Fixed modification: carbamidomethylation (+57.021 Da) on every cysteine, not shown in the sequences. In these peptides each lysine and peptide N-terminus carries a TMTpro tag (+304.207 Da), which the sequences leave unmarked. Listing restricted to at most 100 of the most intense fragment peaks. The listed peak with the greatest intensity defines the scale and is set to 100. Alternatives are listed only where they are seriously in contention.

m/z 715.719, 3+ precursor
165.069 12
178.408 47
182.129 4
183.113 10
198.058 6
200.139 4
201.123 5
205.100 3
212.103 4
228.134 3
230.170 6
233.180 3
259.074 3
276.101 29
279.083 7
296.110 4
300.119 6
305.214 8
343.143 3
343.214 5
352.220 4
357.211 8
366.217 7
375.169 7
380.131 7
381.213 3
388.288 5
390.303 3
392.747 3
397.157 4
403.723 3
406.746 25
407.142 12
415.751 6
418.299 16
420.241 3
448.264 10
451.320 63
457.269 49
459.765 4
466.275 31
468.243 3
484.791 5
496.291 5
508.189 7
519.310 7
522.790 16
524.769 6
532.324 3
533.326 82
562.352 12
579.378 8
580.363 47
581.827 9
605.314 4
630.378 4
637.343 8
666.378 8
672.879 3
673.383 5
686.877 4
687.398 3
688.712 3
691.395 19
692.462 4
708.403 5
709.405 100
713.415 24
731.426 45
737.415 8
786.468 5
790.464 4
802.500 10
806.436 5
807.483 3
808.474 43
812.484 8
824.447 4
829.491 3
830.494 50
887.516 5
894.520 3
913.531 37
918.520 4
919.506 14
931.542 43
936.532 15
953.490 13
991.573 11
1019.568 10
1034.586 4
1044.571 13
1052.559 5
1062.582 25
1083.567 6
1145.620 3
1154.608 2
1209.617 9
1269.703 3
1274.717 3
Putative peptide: IDPTVTMM(+15.99)QVEEK
Match confidence: 0.99
Intensity explained: 65%; Backbone bonds with an ion: 12 of 12; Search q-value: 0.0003; From protein: 26S proteasome regulatory subunit 7 (PSMC2, P35998); Organism: Homo sapiens; Measured neutral mass: 2144.135 Da; Residues the ladder does not order: none
Annotation: 709.405 y3 | 533.326 b2 | 451.320 y1 | 830.494 b5 | 580.363 y2 | 731.426 b4 | 931.542 b6 | 808.474 y4 | 913.531 b6-H2O | 276.101 int(M(+15.99)Q) | 1062.582 b7 | 713.415 b4-H2O | 691.395 y3-H2O | 418.299 b1 | 936.532 y5 | 919.506 y5-NH3 | 1044.571 b7-H2O | 407.142 int(MM(+15.99)Q) | 562.352 y2-H2O | 1019.568 y6-CH4SO | 183.113 int(TV-H2O) | 802.500 a5 | 1209.617 b8 | 305.214 cleaved tag | 812.484 b5-H2O | 508.189 int(TMM(+15.99)Q) | 375.169 int(M(+15.99)QV) | 380.131 int(TMM(+15.99)) | 279.083 int(MM(+15.99)) | 1083.567 y6 | 201.123 int(TV) | 200.139 int(QV-CO) | 918.520 y5-H2O | 1034.586 a7 | 630.378 b3 | 459.765 y5-H2O++ | 790.464 y4-H2O | 390.303 a1 | 1145.620 b8-CH4SO | 228.134 int(QV)

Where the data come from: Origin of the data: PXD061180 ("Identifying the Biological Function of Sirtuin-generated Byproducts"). Taxon: Homo sapiens. The sample: strain: HCT116; material: cell lysate; extract: soluble fraction after 48-58 °C heat gradient; multiplexed treatments: water control, O-acetyl-ADP-ribose, ADP-ribose, nicotinamide, NAD, AMP (1 mM each). The digesting enzyme was trypsin. Instrument used: Orbitrap Fusion Lumos. Fragmentation used: HCD.